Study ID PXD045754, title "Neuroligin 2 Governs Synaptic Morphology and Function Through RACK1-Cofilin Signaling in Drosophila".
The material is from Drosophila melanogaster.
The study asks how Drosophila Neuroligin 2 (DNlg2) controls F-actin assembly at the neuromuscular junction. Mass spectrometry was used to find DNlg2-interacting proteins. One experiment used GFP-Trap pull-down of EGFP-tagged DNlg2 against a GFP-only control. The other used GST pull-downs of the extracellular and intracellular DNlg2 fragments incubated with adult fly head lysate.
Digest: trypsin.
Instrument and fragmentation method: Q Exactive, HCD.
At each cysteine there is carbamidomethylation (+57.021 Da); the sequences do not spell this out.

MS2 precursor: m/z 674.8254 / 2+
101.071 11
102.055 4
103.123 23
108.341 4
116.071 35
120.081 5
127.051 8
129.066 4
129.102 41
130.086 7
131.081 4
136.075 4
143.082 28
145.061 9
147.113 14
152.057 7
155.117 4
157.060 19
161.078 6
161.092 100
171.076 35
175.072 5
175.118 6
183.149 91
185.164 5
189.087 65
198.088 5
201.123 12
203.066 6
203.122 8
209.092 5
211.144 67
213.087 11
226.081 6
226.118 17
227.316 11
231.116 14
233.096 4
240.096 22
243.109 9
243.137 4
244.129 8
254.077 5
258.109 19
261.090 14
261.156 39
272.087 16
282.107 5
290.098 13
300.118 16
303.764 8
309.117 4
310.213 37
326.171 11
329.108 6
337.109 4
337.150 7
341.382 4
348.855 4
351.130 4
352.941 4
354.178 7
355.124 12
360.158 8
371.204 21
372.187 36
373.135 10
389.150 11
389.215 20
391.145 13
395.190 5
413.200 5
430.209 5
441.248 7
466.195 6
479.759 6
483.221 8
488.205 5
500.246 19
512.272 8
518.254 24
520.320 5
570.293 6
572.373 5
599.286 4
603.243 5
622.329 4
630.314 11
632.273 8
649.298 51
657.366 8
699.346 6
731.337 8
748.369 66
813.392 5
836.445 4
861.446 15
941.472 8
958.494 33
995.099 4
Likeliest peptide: TSSDPIVMEQNK
Certainty: 99%
Chemical formula: C55H93N15O22S
Monoisotopic mass: 1347.6340 Da
Intensity explained: 73%
Bonds covered: 9 of 11
From protein: Exportin-1 (emb, Q9TVM2)
Position in protein: 110-121
Species: Drosophila melanogaster
Neutral mass: 1347.636 Da
Peaks accounted for: y1 (147.113); y2 (261.156); y3 (389.215); y4 (518.254); y5 (649.298); y6 (748.369); y7 (861.446); y8 (958.494); y8^2+ (479.759); b2 (189.087); b4 (391.145); b5 (488.205); y1-H2O (129.102); y1-NH3 (130.086); y2-NH3 (244.129); y3-H2O (371.204); y3-NH3 (372.187); y4-H2O (500.246); y5-NH3 (632.273); y6-NH3 (731.337); y8-NH3 (941.472); b2-H2O (171.076); b3-H2O (258.109); b4-H2O (373.135); b8-H2O (813.392); a2 (161.092); SS-H2O internal (157.060); SS internal (175.072); PI-CO internal (183.149); SD internal (203.066); VM-CO internal (203.122); PI internal (211.144); DP internal (213.087); VM internal (231.116); ME-CO internal (233.096); QN internal (243.109); ME internal (261.090); SSD-H2O internal (272.087); SDP-H2O internal (282.107); SSD internal (290.098); SDP internal (300.118); PIV internal (310.213); DPI internal (326.171); VME internal (360.158); MEQ internal (389.150); SDPI internal (413.200); PIVME internal (570.293); immonium Q (101.071); immonium E (102.055)